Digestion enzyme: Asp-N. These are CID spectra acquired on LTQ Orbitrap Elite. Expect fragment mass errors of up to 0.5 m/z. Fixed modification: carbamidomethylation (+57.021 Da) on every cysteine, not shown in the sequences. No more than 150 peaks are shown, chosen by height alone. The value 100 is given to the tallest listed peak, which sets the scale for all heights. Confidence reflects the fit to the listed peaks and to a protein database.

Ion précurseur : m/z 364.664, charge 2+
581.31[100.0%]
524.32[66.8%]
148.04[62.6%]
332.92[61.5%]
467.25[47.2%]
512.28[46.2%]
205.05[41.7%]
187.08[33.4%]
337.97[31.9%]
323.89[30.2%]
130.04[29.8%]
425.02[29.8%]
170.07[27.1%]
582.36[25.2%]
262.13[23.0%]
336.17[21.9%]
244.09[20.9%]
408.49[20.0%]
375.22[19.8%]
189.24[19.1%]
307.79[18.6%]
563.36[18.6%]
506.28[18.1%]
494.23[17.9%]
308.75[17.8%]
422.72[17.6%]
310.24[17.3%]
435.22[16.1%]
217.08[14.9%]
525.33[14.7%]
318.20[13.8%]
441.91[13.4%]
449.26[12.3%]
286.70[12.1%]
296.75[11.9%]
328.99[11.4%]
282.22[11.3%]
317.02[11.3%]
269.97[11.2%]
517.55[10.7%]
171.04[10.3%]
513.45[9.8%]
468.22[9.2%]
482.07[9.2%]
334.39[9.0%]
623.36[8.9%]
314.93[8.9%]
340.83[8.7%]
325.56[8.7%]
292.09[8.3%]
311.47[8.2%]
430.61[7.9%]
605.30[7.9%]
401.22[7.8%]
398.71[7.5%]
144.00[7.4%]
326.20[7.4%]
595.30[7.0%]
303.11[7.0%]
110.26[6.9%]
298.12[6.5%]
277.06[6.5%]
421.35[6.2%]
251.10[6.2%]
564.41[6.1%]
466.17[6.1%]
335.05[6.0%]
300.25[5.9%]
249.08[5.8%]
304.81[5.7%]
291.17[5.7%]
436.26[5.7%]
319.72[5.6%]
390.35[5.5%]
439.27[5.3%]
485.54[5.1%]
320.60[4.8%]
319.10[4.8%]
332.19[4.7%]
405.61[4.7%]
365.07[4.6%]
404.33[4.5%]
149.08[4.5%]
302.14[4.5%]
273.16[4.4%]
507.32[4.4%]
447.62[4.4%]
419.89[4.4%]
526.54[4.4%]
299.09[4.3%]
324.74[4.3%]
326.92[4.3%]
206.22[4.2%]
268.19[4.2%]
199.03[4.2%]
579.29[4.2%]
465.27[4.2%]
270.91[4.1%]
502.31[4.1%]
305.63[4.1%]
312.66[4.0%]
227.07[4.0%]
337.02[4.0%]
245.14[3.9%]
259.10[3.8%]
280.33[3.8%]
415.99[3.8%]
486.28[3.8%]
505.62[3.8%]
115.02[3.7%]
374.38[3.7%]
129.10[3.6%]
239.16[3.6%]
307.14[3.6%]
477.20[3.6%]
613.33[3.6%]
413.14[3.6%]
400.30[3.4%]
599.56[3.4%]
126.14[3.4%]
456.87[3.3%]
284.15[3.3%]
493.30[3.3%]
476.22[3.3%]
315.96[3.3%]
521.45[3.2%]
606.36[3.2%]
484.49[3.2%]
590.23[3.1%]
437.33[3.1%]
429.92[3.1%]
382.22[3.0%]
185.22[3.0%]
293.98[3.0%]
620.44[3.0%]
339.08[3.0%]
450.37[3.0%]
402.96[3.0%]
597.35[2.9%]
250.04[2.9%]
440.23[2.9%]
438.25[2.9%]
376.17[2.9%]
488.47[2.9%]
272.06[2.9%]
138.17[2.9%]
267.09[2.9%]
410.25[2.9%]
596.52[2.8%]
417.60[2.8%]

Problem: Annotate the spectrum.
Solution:
148.04  y1
205.05  y2
262.13  y3
375.22  y4
512.28  y5
613.33  y6
217.08  b2
467.25  b4
524.32  b5
581.31  b6
130.04  y1-H2O
187.08  y2-H2O
244.09  y3-H2O
494.23  y5-H2O
336.17  b3-H2O
449.26  b4-H2O
506.28  b5-H2O
326.20  a3
376.17  y4 M+1
450.37  b4-H2O M+1
468.22  b4 M+1
507.32  b5-H2O M+1
513.45  y5 M+1
525.33  b5 M+1
582.36  b6 M+1

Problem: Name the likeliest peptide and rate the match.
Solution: DTHLGGE
Reliability: 0.99
Other contenders: -

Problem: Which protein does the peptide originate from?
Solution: Endoplasmic reticulum chaperone BiP (bip1, P36604), residues 255 to 261 (not unique: other genes encoding it, 4).

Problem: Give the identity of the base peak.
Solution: m/z 581.31 represents b6, namely the first 6 residues (DTHLGG), charge 1+.

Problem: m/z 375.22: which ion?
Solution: mz=375.22; ion=y4; description=the last 4 residues (LGGE), charge 1+